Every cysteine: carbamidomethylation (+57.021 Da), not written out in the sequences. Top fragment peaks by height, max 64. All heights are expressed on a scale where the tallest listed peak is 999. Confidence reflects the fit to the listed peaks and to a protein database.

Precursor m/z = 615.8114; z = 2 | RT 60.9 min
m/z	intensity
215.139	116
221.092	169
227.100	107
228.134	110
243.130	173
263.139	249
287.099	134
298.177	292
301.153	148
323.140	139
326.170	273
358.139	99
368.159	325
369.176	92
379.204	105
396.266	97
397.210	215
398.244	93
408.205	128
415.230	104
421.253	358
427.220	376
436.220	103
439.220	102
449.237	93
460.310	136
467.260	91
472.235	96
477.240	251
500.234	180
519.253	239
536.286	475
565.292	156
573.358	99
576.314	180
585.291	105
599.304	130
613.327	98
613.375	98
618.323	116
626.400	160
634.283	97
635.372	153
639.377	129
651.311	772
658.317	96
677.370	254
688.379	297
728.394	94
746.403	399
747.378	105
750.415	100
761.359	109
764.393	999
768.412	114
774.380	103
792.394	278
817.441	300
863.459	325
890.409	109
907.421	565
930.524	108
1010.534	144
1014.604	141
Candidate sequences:
* GYFVLN(deam)DVFR: near certain, 99%
Modified residues: deamidation on N6
Elemental formula: C59H83N13O16
Calculated mass: 1229.6081 Da
Precursor mass error: +0.1 ppm
Matched intensity: 32%
Bonds covered: 6 of 9
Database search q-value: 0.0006
Observed mass: 1229.608 Da
Order not fixed by the main ion series: G1-Y2, V8-R10
Peak annotations: 221.092 [b(2)]; 368.159 [b(3)]; 421.253 [y(3)]; 519.253 [y(4)-NH3]; 536.286 [y(4)]; 634.283 [y(5)-NH3]; 651.311 [y(5)]; 747.378 [y(6)-NH3]; 764.393 [y(6)]; 863.459 [y(7)]; 1010.534 [y(8)]

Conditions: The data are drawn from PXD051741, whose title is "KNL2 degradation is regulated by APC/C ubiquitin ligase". Source species: Arabidopsis thaliana. Recorded for this sample: extract: IgG bead affinity purification, in-gel tryptic digest. The digesting enzyme was trypsin. The spectra were recorded on maXis.